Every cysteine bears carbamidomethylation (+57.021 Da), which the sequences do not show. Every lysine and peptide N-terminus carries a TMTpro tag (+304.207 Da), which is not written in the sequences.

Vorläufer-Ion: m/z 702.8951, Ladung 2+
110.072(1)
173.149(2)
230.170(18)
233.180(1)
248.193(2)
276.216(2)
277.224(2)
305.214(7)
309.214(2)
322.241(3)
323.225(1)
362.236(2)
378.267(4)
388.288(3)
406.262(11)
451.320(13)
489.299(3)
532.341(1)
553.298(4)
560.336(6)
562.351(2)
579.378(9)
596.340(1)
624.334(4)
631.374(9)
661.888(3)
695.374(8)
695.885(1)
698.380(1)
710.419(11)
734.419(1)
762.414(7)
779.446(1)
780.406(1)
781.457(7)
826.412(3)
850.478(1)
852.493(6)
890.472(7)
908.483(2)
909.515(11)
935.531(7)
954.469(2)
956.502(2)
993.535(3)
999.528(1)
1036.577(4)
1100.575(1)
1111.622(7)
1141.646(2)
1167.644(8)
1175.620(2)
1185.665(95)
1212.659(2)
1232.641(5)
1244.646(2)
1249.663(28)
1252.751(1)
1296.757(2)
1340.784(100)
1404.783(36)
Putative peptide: TM[Oxidation]AAMQK
Confidence: 0.99
Modified residues: oxidation on M2; Formula: C47[13C]14H107N11[15N]4O17S2; Calculated monoisotopic mass: 1403.7762 Da; Cleavages seen: 6 of 6; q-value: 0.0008; Source protein: Alpha-actinin-2 (LOC103049266, A0A9F2WJN7); Species: Python bivittatus; Residues the ladder does not order: none
Peak labels:
451.320: y1
579.378: y2
710.419: y3
781.457: y4
852.493: y5
999.528: y6
406.262: b1
553.298: b2
624.334: b3
695.374: b4
826.412: b5
954.469: b6
562.351: y2-NH3
935.531: y6-CH4SO
489.299: b2-CH4SO
560.336: b3-CH4SO
631.374: b4-CH4SO
762.414: b5-CH4SO
890.472: b6-CH4SO
378.267: a1
596.340: a3
1404.783: prec
305.214: tag ion

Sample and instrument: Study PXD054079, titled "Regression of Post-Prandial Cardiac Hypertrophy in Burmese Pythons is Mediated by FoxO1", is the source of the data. The sample is from Python bivittatus. Sample details: material: heart ventricle tissue; mixed: pooled feeding timepoints (TMT multiplex). Proteolytic enzyme: trypsin. The measurements were made on Q Exactive HF-X. Fragment peaks have been charge-reduced to 1+ wherever their charge could be determined.